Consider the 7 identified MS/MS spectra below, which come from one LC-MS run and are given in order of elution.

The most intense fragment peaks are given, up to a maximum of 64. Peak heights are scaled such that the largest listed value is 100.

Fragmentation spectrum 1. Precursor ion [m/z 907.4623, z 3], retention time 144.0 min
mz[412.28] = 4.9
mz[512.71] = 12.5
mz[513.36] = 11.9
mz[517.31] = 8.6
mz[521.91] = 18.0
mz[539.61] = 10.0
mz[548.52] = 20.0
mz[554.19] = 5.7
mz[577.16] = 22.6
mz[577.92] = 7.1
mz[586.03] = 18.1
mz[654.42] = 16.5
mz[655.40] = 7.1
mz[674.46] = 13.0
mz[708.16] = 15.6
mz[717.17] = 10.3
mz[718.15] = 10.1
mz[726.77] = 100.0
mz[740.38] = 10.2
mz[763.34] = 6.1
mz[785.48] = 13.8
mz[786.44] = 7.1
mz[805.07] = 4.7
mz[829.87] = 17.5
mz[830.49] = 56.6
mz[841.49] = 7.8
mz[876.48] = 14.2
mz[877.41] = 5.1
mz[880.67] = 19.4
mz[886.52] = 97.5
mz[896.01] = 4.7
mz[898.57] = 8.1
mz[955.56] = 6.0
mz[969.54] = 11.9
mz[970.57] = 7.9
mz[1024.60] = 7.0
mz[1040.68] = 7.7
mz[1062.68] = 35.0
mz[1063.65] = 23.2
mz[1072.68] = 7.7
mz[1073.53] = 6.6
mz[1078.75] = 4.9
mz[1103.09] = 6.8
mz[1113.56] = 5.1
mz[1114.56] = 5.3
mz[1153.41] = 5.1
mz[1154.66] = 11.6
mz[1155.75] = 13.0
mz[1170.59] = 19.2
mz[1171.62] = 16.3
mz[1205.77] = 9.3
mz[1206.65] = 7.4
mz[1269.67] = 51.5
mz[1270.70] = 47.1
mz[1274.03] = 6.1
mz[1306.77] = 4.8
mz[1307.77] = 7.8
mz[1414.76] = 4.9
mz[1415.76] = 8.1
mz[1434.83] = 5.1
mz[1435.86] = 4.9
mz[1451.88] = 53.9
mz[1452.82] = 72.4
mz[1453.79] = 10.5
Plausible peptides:
#1 (tmt)-M(ox)AEYTNSAGVPSLNAALMHTLQR, 0.99
Identified fragments:
ion	m/z
y13++	726.77
y13+	1451.88
b10+	1269.67
b10+ M+1	1270.70
b9+	1170.59
b9++	586.03
b7++	521.91
y5+	654.42
b9+ M+1	1171.62
b15++	876.48
y6+	785.48
y8+	969.54
y10+	1154.66
b4+	740.38
y4+	517.31
y7+	898.57
y8+ M+1	970.57
b5+	841.49
y20++	1072.68
y9+	1040.68
y5+ M+1	655.40
y6+ M+1	786.44
b7-H2O+	1024.60
b6+	955.56
b8+	1113.56
y13-NH3+	1434.83
y13-NH3+ M+1	1435.86

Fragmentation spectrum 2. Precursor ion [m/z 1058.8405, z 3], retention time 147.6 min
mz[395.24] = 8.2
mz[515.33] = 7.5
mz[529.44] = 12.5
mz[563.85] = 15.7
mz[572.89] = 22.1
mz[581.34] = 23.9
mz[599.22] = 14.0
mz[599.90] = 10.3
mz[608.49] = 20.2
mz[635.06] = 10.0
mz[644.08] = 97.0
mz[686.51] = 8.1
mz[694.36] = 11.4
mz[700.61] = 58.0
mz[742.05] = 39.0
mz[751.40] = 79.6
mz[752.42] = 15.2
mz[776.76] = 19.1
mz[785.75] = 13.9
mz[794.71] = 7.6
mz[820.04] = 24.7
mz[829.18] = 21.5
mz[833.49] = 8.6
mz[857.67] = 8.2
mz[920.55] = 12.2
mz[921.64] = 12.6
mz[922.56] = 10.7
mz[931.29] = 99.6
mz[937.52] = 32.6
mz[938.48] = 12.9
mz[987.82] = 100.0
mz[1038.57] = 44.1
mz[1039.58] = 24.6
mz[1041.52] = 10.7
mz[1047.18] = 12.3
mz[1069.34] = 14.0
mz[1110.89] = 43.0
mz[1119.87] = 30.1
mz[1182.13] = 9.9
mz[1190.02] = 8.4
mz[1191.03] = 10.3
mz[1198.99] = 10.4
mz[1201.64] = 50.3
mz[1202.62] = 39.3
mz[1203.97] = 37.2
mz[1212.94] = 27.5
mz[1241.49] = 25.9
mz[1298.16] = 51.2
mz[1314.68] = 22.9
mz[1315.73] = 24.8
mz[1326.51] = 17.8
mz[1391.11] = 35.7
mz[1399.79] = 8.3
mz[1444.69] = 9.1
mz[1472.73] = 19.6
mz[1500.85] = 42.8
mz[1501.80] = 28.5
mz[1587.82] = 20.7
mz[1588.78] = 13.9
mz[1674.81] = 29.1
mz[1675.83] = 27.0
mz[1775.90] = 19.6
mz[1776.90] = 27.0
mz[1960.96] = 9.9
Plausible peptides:
#1 (tmt)-DIAC(cam)GSSHSAALTSSGELYTWGLGEYGR, 0.99
Identified fragments:
ion	m/z
b18++	987.82
b17++	931.29
b11++	644.08
y7+	751.40
b12++	700.61
y10+	1201.64
y9+	1038.57
b20-H2O++	1110.89
y10+ M+1	1202.62
b25++	1391.11
y8+	937.52
b20++	1119.87
y15+ or b15+	1674.81
b21++	1212.94
b22++	1241.49
y5+	581.34
y11+	1314.68
b9++	572.89
b15-H2O++ or y15-H2O++	829.18
y14+ or b14+	1587.82
b10++	608.49
y16+	1775.90
b24++	1326.51
y7+ M+1	752.42
b19++	1069.34
y8+ M+1	938.48
b3+ or b8++	529.44
b7+	920.55
y6+	694.36
b6+	833.49
b12+	1399.79
b16-H2O++	857.67
y3+	395.24

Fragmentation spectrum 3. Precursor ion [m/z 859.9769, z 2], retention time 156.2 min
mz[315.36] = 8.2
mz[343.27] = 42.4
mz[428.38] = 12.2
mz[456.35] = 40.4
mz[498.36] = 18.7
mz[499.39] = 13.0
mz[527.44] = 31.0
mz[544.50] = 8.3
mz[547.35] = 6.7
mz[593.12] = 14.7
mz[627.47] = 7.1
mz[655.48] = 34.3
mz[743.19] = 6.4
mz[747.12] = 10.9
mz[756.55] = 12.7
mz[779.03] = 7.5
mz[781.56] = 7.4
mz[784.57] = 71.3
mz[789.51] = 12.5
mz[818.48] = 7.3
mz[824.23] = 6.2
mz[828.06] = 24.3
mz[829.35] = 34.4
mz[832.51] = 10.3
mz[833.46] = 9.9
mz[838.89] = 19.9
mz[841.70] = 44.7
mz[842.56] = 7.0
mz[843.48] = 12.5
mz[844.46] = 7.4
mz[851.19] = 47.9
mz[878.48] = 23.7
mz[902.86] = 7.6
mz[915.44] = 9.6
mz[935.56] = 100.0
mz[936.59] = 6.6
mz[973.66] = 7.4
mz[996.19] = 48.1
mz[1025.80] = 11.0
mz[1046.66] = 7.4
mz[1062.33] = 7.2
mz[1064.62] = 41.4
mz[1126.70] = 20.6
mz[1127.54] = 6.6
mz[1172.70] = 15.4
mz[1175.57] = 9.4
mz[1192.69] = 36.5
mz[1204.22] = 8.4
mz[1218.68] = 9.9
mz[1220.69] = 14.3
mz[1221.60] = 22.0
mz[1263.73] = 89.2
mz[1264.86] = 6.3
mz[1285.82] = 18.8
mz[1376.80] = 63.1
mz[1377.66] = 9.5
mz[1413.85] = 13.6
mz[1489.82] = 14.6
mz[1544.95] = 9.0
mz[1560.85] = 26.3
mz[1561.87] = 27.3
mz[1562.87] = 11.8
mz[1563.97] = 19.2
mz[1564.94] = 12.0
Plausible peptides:
#1 (tmt)-LIAQEGPSFLQMR, 0.99
Identified fragments:
ion	m/z
y8+	935.56
y11+	1263.73
b5+	784.57
y12+	1376.80
precursor-H2O++	851.19
b6+	841.70
b1+	343.27
y9+	1064.62
b2+	456.35
y10+	1192.69
b4+	655.48
b3+	527.44
y7+	878.48
b10+	1285.82
b9+	1172.70
b11+	1413.85
a5+	756.55
a2+	428.38
b8+	1025.80
y12+ M+1	1377.66
y10-NH3+	1175.57
b12+	1544.95
a1+	315.36
y6+	781.56
y9-H2O+	1046.66
a4+	627.47
b6+ M+1	842.56
y4+	547.35
y8+ M+1	936.59
y11+ M+1	1264.86

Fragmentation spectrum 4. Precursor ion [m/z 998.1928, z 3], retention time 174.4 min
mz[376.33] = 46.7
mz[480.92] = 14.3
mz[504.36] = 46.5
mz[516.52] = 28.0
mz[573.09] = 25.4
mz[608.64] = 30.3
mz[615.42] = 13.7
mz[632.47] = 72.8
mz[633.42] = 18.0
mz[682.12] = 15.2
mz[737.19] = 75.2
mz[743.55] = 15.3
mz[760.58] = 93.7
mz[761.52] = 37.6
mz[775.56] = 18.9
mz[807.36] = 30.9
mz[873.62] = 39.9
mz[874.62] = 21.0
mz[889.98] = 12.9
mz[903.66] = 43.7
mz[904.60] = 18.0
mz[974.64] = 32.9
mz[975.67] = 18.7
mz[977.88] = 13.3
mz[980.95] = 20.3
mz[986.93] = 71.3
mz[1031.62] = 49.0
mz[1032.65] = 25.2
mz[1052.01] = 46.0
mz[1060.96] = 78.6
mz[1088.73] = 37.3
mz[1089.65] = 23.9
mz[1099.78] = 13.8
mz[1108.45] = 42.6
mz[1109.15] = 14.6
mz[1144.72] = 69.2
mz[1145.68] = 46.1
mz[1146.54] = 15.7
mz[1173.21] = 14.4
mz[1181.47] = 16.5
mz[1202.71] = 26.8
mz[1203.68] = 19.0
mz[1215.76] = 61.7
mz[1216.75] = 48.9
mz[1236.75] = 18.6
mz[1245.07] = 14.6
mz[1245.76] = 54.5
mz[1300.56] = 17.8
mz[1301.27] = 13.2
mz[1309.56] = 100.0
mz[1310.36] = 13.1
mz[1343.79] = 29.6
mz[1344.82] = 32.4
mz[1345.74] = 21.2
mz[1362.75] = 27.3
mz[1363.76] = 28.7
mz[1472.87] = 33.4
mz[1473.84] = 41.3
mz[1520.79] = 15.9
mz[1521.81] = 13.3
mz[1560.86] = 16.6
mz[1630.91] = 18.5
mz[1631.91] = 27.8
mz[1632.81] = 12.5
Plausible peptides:
#1 (tmt)-IMSTLQGALAQESAC(cam)NNTLQQQK(tmt), 0.99
Identified fragments:
ion	m/z
b22++	1309.56
y4+	760.58
b18++	1060.96
b12++	737.19
y3+	632.47
b9+	1144.72
b10+	1215.76
b8+	1031.62
y1+	376.33
y2+	504.36
b9+ M+1	1145.68
b6+	903.66
y5+	873.62
y4+ M+1	761.52
y7+	1088.73
b12+	1472.87
y6+	974.64
b11+	1343.79
y9+ M+1	1363.76
b8++	516.52
y12-H2O+	1631.91
y9+	1362.75
y8+	1202.71
b9++	573.09
b8+ M+1	1032.65
y7+ M+1	1089.65
y5+ M+1	874.62
y8+ M+1	1203.68
b5+	775.56
y6+ M+1	975.67
b14+	1630.91
y3+ M+1	633.42
b6+ M+1	904.60
b20++	1181.47
y11+	1520.79
y4-NH3+	743.55
y9++	682.12
b21++	1245.07
b7++	480.92
y3-NH3+	615.42
y11+ M+1	1521.81
y12-H2O+ M+1	1632.81

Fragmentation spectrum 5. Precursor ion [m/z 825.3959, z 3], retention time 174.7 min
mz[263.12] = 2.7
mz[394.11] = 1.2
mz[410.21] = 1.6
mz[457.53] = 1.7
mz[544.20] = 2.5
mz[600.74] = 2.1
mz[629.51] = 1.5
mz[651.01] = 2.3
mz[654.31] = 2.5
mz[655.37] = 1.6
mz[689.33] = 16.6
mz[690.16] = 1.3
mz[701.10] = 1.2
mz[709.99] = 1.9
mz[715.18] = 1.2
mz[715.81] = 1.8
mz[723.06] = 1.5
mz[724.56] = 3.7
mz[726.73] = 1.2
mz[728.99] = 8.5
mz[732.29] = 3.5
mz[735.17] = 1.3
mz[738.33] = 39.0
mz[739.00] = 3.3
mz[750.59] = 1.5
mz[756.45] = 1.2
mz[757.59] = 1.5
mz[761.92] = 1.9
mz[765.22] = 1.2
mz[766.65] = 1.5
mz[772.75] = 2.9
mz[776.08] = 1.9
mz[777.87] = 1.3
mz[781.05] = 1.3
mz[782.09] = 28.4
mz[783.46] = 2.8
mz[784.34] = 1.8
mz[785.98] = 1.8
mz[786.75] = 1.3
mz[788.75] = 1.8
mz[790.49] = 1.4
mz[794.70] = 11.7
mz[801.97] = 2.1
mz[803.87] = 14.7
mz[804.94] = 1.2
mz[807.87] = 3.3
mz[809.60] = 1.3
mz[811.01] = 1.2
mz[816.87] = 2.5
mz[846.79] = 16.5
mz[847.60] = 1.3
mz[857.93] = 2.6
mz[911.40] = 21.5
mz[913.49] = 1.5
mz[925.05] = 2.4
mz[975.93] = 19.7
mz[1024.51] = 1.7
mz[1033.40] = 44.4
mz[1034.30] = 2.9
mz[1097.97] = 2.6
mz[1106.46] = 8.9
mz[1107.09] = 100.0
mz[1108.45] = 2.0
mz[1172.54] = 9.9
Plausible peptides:
#1 (tmt)-NLPSDSQDLGQHGLEEDFML, 0.90
Identified fragments:
ion	m/z
b17++	1033.40
b5-H2O+	738.33
b15++	911.40
b16++	975.93
b14++	846.79
b19++	1172.54
b18++	1106.46
y6+	783.46
y2+	263.12
y14++	816.87
y5+	654.31
y6+ M+1	784.34

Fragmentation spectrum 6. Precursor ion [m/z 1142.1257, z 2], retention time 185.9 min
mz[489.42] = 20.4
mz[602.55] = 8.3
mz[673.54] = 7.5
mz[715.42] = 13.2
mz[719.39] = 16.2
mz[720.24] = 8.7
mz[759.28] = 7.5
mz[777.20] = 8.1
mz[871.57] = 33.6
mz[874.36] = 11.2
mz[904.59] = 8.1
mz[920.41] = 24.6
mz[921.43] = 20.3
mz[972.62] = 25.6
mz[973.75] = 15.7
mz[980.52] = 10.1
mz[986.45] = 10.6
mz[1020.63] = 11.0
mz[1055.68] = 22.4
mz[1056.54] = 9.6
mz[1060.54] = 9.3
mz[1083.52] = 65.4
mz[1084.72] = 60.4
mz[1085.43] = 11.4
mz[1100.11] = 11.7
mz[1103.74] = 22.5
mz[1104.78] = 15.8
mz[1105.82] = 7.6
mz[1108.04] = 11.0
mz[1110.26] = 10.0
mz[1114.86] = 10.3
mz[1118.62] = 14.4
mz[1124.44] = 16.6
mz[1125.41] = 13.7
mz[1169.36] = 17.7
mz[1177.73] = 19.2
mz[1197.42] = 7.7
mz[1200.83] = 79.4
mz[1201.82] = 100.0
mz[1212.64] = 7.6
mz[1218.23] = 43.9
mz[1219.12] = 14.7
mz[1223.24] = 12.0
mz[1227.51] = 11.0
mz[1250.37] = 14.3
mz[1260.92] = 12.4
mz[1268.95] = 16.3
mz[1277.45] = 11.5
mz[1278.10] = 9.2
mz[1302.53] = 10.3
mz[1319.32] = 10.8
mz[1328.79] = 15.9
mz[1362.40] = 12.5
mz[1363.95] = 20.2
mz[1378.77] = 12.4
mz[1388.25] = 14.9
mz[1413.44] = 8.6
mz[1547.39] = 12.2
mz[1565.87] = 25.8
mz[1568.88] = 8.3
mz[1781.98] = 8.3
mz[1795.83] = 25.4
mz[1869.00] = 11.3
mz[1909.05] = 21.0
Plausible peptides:
#1 (tmt)-WSSESNYPPQYLILK(tmt), 0.99
Identified fragments:
ion	m/z
y8+	1200.83
b7+	1083.52
b6+	920.41
y7+	1103.74
y2+	489.42
y9+	1363.95
b4+	719.39
y7+ M+1	1104.78
y4+	715.42
b4+ M+1	720.24
y3+	602.55
b11+	1568.88
y9-H2O++	673.54

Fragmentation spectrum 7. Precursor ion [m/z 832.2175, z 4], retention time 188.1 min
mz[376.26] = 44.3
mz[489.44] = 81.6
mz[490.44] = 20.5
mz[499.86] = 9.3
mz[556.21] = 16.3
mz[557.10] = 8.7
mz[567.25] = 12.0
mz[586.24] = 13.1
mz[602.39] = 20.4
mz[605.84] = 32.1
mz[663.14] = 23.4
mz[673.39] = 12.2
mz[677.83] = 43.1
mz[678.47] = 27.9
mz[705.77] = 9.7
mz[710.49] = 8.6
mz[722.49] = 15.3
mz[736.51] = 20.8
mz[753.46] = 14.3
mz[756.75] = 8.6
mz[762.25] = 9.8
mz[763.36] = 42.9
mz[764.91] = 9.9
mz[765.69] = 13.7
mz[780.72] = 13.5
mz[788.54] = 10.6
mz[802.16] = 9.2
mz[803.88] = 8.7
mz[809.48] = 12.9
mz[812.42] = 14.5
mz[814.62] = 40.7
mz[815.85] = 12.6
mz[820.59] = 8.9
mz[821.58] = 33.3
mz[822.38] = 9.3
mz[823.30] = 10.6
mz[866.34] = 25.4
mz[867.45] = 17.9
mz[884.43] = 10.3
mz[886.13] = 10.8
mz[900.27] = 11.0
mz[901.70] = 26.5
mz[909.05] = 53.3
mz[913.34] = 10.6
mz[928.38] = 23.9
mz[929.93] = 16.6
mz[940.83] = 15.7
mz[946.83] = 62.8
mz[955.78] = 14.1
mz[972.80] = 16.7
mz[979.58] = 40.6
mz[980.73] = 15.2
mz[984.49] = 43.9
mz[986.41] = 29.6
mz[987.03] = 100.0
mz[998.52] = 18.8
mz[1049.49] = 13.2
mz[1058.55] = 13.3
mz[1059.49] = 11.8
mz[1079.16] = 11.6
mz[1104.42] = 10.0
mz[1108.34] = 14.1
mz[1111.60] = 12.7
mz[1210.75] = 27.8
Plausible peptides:
#1 (tmt)-DIPDGATVLVGGFGLC(cam)GIPENLIDALLK(tmt), 0.90
Identified fragments:
ion	m/z
y2+	489.44
y1+	376.26
y10++	677.83
y12++	763.36
b15++	821.58
b10+	1210.75
y6+ or b16++	901.70
y15++	928.38
y2+ M+1	490.44
y3+	602.39
b8+	998.52
b17++	929.93
y19++	1108.34
y18++	1058.55
b9+	1111.60
y4+	673.39
y5+	788.54
b14++	764.91

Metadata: The sample under study is from Homo sapiens. Recorded for this sample: run type: fraction series; strain: Jurkat; material: cells; health: T-cell acute lymphoblastic leukemia cell line; time: 4 hours; tmt channels: vehicle (DMSO) x3, ALV1 1 µM, ALV2 1 µM; fraction: 10. Digestion: trypsin. Fragmentation by CID; spectra measured on Orbitrap Fusion Lumos. Fragment m/z values are accurate only to about 0.5.